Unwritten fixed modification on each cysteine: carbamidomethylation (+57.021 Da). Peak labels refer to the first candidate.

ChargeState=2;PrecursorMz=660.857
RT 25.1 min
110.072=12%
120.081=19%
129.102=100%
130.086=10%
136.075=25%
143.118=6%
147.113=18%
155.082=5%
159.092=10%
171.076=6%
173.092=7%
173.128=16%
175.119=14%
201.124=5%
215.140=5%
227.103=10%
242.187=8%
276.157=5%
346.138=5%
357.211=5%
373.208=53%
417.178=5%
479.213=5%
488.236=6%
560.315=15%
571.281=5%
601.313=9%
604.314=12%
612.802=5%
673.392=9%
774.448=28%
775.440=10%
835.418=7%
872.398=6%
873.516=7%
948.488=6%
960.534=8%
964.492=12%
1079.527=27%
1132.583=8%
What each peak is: y1 (147.11), y2 (276.16), y3 (373.21), y4 (488.24), y5 (601.31), y8 (964.49), y9 (1079.53), y10²⁺ (604.31), b2 (242.19), b3 (357.21), b8 (948.49), y1-H2O (129.10), y1-NH3 (130.09), internal-DSYI (479.21), imm(Y) (136.08)
Ranked matches: {"LKDSYILDPEK": "confident"}
Modified residues: none; Monoisotopic mass: 1319.6973 Da; Explained intensity: 56%; Bond coverage: 8 of 10; From protein: Aspartate carbamoyltransferase (pyrB, B0MCP3); Observed mass: 1319.699 Da; Order not fixed by the main ion series: S4-I6

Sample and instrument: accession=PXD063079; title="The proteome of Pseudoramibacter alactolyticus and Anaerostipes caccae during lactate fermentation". Species listed for the study: Anaerostipes caccae and Pseudoramibacter alactolyticus. Proteomics of the chain-elongating bacteria Pseudoramibacter alactolyticus and Anaerostipes caccae grown on lactate with added acetate. For P. alactolyticus, the effect of leaving out acetate on the soluble proteome was also tested by comparing cultures grown on lactate with and without acetate. Conditions of this sample: material: cells; time: mid-exponential phase. Proteolysis: trypsin. The measurements used Q Exactive as the mass spectrometer and HCD for fragmentation.